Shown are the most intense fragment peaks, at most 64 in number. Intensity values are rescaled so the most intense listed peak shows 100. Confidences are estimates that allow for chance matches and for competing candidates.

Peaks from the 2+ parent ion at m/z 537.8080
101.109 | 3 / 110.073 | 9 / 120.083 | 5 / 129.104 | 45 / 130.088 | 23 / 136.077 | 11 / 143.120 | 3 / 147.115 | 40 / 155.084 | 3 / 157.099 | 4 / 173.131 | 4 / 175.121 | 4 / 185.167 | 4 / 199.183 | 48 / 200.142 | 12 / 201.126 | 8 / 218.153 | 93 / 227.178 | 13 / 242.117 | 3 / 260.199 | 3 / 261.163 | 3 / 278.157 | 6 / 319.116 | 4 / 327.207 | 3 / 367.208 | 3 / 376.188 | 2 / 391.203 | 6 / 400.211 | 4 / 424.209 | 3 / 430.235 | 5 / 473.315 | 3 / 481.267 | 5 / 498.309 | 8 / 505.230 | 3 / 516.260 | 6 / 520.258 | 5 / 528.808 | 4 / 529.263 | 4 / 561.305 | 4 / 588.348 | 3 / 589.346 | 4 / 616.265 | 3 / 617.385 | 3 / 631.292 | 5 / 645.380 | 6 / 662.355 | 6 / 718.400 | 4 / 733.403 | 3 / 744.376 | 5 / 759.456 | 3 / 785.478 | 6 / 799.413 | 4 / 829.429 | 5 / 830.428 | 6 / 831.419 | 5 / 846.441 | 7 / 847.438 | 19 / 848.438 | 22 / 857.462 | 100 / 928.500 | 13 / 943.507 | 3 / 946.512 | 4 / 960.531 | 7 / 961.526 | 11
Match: LLDRFPDAK
P(correct): 0.99
Precursor error: +13.5 ppm
Residues the ladder does not order: P6-D7
Annotation: 857.462 b7, 218.153 y2, 199.183 a2, 129.104 y1-H2O, 147.115 y1, 130.088 y1-NH3, 848.438 y7, 928.500 b8, 227.178 b2, 200.142 y2-H2O, 961.526 y8, 498.309 b4, 201.126 y2-NH3, 516.260 int(DRFP), 645.380 b5, 830.428 y7-H2O, 430.235 y4, 481.267 y8(2+), 120.083 imm. F, 733.403 y6, 367.208 y6(2+), 617.385 a5, 101.109 imm. K, 943.507 y8-H2O

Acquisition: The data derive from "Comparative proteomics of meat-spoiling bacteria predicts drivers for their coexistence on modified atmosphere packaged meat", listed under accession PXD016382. The sample: material: bacterial cells; medium: meat simulation medium; time: exponential growth phase. Digestion protease: trypsin. Fragmentation: HCD; instrument: Q Exactive HF-X.